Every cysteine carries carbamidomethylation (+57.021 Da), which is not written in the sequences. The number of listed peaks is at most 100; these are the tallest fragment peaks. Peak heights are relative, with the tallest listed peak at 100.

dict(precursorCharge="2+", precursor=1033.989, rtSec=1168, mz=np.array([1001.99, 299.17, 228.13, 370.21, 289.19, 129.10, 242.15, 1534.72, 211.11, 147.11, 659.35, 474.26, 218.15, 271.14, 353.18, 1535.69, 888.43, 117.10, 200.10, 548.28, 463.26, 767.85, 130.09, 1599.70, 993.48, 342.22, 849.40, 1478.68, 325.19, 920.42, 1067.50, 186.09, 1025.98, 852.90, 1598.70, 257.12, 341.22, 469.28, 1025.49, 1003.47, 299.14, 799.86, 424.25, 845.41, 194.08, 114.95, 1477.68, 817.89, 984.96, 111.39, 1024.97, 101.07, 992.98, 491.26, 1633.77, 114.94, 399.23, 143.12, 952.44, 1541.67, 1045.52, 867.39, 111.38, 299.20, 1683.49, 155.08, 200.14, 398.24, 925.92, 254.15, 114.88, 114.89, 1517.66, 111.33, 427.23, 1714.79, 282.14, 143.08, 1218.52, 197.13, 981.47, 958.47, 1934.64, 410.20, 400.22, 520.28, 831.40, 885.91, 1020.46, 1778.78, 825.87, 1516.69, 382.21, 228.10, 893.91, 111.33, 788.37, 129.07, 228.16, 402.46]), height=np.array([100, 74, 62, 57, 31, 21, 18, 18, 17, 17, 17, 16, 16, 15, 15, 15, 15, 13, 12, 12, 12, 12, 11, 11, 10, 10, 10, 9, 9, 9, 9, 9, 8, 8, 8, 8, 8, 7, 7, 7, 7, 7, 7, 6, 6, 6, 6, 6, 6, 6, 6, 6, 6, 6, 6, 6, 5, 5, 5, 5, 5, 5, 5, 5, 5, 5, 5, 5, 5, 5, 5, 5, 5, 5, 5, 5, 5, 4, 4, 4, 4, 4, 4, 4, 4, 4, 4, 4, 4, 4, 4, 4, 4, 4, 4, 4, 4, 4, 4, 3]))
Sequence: VQAAVGPM[Oxidation]TESLGEGQGQAAK plus a sodium ion in place of a proton (+21.982 Da), site not determined
Confidence in the match: 0.85
Protein match: Apolipoprotein A-II (apoa2, A0A1S3N7Q2); Precursor neutral mass: 2065.963 Da
Peak labels: 147.11 [y1] | 218.15 [y2] | 289.19 [y3] | 474.26 [y5] | 659.35 [y7] | 788.37 [y8] | 845.41 [y9] | 1045.52 [y11] | 1541.67 [y15] | 1598.70 [y16] | 799.86 [y16++] | 849.40 [y17++] | 920.42 [y19++] | 228.13 [b2] | 299.17 [b3] | 370.21 [b4] | 469.28 [b5] | 1778.78 [b18] | 129.10 [y1-H2O] | 130.09 [y1-NH3] | 399.23 [y4-H2O] | 400.22 [y4-NH3] | 1477.68 [y15-CH4SO] | 767.85 [y16-CH4SO++] | 1633.77 [y17-CH4SO] | 888.43 [y19-CH4SO++] | 211.11 [b2-NH3] | 282.14 [b3-NH3] | 353.18 [b4-NH3] | 1714.79 [b18-CH4SO] | 200.14 [a2] | 1001.99 [prec-CH4SO++] | 1024.97 [prec-H2O++] | 1025.49 [prec-NH3++] | 143.08 [internal-AA] | 155.08 [internal-GP] | 186.09 [internal-GQ] | 200.10 [internal-QA] | 242.15 [internal-AAV] | 254.15 [internal-VGP] | 257.12 [internal-GQA] | 271.14 [internal-QAA] | 325.19 [internal-AVGP] | 101.07 [imm(Q)] | 1478.68 [y15-CH4SO M+1] | 1599.70 [y16 M+1]

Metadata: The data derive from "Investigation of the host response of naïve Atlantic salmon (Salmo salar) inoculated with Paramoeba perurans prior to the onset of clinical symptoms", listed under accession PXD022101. Organism: Salmo salar. Protease for the digest: trypsin. Fragmentation was carried out by HCD, with Q Exactive as the instrument.